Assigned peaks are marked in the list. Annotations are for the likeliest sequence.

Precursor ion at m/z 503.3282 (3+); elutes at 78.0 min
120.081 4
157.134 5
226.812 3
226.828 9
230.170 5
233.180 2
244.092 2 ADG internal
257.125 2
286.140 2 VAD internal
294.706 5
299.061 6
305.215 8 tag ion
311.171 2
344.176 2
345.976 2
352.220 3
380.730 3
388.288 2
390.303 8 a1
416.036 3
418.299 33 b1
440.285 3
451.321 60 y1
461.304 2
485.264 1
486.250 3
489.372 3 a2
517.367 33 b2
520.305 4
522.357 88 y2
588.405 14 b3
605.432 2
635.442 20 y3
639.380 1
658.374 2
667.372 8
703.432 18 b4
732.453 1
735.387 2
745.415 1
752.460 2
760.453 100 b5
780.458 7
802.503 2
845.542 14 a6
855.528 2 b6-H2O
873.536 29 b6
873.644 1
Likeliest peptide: (+304.21)-LVADGLLAK(+304.21) (high)
Modified residues: a TMTpro tag on the N-terminus and a TMTpro tag on K9 | Elemental formula: C57[13C]14H124N12[15N]4O18 | Calculated mass: 1506.9631 Da | Precursor error: -0.2 ppm | Cleavages seen: 8 of 8 | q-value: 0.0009

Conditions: Proteins were proteolysed with trypsin. Instrument for these spectra: Orbitrap Fusion Lumos.